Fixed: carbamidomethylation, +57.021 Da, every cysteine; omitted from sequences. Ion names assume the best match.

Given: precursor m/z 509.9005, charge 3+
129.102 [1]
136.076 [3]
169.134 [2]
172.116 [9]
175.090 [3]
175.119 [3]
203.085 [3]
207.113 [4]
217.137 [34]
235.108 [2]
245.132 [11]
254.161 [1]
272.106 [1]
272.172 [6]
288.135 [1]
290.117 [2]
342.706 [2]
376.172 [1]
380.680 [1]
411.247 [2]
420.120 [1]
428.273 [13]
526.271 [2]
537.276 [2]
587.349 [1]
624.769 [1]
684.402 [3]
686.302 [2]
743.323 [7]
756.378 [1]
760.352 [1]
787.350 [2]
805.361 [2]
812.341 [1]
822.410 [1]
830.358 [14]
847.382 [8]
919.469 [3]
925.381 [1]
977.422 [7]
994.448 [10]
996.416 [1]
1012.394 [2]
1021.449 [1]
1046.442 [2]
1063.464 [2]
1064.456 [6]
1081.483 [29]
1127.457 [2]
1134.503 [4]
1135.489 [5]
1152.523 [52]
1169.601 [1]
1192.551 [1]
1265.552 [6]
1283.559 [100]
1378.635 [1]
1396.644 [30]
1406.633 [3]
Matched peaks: 175.12 (y1), 272.17 (y2), 428.27 (y3), 760.35 (y6), 380.68 (y6++), 847.38 (y7), 994.45 (y8), 1081.48 (y9), 1152.52 (y10), 1283.56 (y11), 1396.64 (y12), 245.13 (b2), 376.17 (b3), 254.16 (y2-H2O), 411.25 (y3-NH3), 526.27 (y4-NH3), 686.30 (y5-NH3), 743.32 (y6-NH3), 830.36 (y7-NH3), 977.42 (y8-NH3), 1063.46 (y9-H2O), 1064.46 (y9-NH3), 1134.50 (y10-H2O), 1135.49 (y10-NH3), 1265.55 (y11-H2O), 1378.64 (y12-H2O), 217.14 (a2), 175.09 (int(MA-CO)), 203.09 (int(MA)), 207.11 (int(SF-CO)), 235.11 (int(SF)), 272.11 (int(MAS-H2O)), 290.12 (int(MAS)), 420.12 (int(SGCD))
Peptide: MLMASFSGCDRPR
ID confidence: 0.99
Close rivals: none
Mods: only the fixed ones | Error: +0.3 ppm | Explained intensity: 88% | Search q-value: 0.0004 | Protein: Major facilitator superfamily (MFS) profile domain-containing protein (g.13609, A0A1B6ETL8) | Position in protein: 381-393

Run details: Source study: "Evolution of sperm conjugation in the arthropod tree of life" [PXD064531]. Conditions of this sample: organism: Cuerna striata; material: spermatostyles (pooled from several males); extract: SDS-PAGE gel slice, in-gel tryptic digest; fraction: gel slice 3. Digestion protease: trypsin. MS/MS acquired on Orbitrap Fusion Lumos.